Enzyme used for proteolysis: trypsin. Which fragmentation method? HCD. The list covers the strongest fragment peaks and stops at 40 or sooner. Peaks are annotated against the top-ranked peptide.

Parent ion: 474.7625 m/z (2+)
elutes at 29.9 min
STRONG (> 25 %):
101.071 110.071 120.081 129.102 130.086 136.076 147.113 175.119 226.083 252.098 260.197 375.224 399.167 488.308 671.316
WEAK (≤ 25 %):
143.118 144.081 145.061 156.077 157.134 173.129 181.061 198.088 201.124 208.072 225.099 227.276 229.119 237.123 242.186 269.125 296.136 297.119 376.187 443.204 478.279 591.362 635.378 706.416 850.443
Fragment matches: 147.113 y1 +K; 260.197 y2 +L; 375.224 y3 +D; 488.308 y4 +I; 635.378 y5 +F; 706.416 y6 +A; 129.102 y1-H2O; 130.086 y1-NH3; 242.186 y2-H2O; 225.099 b2-H2O; 226.083 b2-NH3; 296.136 b3-H2O; 297.119 b3-NH3; 443.204 b4-H2O; 671.316 b6-H2O; 101.071 a1; 201.124 int. ID-CO; 229.119 int. ID; 376.187 int. FID; 120.081 Imm-F
Peptide matches: {"QNAFIDLK": "secure, 99%"}
Modifications: none
Elemental formula: C43H69N11O13
Intensity explained: 63%
Bond coverage: 6 of 7
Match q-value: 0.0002
Neutral mass: 947.510 Da
Peptide ends: one end was not made by the enzyme
Residues whose order the peaks leave open: Q1-N2